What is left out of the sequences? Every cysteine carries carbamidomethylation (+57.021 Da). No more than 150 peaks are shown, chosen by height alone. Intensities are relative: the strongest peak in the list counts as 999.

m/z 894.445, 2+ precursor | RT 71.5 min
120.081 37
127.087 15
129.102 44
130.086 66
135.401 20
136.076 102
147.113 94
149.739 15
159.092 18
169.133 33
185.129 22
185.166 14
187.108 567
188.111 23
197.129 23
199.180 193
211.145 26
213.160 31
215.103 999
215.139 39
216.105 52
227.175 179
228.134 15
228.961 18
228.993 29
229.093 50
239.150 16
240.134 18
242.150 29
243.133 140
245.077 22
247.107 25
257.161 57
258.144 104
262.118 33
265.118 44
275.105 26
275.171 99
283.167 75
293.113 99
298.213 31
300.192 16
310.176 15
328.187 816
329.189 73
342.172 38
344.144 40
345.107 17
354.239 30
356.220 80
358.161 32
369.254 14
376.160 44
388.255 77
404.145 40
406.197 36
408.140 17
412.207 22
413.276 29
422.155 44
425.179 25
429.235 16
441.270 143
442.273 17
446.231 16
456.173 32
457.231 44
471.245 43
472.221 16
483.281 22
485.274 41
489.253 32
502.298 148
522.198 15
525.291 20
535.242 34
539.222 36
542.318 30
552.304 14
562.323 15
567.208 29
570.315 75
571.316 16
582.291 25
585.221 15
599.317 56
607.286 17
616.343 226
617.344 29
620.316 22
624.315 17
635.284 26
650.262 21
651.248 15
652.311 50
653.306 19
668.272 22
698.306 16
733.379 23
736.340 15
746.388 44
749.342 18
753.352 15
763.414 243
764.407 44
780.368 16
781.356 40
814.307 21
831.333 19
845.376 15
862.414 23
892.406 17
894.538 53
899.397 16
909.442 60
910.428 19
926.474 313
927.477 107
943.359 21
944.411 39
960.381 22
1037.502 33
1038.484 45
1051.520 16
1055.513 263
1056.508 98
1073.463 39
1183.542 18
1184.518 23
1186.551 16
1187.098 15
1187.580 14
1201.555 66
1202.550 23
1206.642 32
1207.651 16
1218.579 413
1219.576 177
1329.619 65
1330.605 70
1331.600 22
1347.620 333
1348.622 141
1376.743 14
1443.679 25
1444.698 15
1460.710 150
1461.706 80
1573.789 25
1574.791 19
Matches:
* DVLLEYEYFNNLQK - confident, 99%
PTMs: none; Calculated mass: 1786.8778 Da; Explained intensity: 83%; Bonds covered: 12 of 13; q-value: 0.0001; Observed mass: 1786.875 Da; Residues whose order the peaks leave open: D1-V2
Annotated peaks: {"120.08": "imm. F", "129.10": "y1-18", "130.09": "y1-17", "136.08": "imm. Y", "147.11": "y1", "185.17": "int. VL-28", "187.11": "a2", "188.11": "a2 iso1", "199.18": "int. LL-28", "213.16": "int. VL", "215.10": "b2", "215.14": "int. LE-28", "216.11": "b2 iso1", "227.18": "int. LL", "228.13": "int. NL", "229.09": "int. NN", "242.15": "int. LQ", "243.13": "int. LE", "257.16": "y2-18", "258.14": "y2-17", "262.12": "int. FN", "265.12": "int. EY-28", "275.11": "int. EY-18", "275.17": "y2", "293.11": "int. EY", "300.19": "a3", "310.18": "b3-18", "328.19": "b3", "329.19": "b3 iso1", "356.22": "int. LLE", "376.16": "int. FNN", "388.26": "y3", "404.15": "int. EYE-18", "406.20": "int. LEY", "413.28": "a4", "422.16": "int. EYE", "425.18": "int. YFN", "441.27": "b4", "442.27": "b4 iso1", "456.17": "int. YEY", "485.27": "y4-17", "502.30": "y4", "535.24": "int. LEYE", "539.22": "int. YFNN", "542.32": "a5", "552.30": "b5-18", "570.32": "b5", "571.32": "b5 iso1", "585.22": "int. EYEY", "599.32": "y5-17", "616.34": "y5", "617.34": "y5 iso1", "733.38": "b6", "746.39": "y6-17", "763.41": "y6", "862.41": "b7", "909.44": "y7-17", "926.47": "y7", "927.48": "y7 iso1", "1037.50": "y8-18", "1038.48": "y8-17", "1055.51": "y8", "1056.51": "y8 iso1", "1201.56": "y9-17", "1202.55": "y9-17 iso1", "1218.58": "y9", "1219.58": "y9 iso1", "1329.62": "y10-18", "1330.61": "y10-17", "1331.60": "y10-17 iso1", "1347.62": "y10", "1348.62": "y10 iso1", "1443.68": "y11-17", "1460.71": "y11", "1461.71": "y11 iso1", "1573.79": "y12", "1574.79": "y12 iso1"}

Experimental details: Enzyme used for proteolysis: trypsin. Precursors were fragmented using HCD; instrument: Orbitrap Exploris 480.